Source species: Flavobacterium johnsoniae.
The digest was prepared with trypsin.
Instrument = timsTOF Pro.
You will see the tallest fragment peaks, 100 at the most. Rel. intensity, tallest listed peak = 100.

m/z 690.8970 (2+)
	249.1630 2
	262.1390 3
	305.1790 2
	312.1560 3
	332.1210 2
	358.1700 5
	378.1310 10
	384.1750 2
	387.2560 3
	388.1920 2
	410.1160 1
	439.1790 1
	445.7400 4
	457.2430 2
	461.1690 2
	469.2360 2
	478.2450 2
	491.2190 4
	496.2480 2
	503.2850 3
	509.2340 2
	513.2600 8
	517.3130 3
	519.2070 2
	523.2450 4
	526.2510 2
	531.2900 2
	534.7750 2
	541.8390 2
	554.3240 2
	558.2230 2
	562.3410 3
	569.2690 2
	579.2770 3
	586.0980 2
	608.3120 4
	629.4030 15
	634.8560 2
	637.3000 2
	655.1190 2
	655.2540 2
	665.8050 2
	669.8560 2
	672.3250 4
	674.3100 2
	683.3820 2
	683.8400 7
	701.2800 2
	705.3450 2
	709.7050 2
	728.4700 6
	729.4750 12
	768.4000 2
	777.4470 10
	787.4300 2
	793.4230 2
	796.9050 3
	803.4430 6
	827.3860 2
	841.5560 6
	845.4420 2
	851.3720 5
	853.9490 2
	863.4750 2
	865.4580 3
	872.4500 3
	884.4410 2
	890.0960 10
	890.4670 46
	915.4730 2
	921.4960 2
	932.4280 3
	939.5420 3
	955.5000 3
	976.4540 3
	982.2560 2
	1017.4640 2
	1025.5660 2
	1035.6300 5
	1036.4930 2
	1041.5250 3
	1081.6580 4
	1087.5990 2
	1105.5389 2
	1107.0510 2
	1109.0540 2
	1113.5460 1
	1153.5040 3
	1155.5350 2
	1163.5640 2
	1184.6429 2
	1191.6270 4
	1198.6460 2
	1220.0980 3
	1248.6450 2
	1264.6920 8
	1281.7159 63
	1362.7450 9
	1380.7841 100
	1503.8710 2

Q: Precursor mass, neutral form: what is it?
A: Evaluating 2 × (m/z − 1.00728) gives 1379.779 Da.

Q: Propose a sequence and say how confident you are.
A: {"VPDNNIVLEIVR": 0.99}

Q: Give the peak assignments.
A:
b3+	312.1560
y5+	629.4030
y6+	728.4700
y7+	841.5560
y10+	1184.6429
y11-NH3+	1264.6920
y11+	1281.7159
precursor+	1380.7841

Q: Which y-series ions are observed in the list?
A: y5, y6, y7, y10 and y11.

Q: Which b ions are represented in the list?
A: b3.

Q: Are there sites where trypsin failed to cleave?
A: It has none.

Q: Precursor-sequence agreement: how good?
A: The m/z should be 690.8959 in theory, so the error is +1.6 ppm.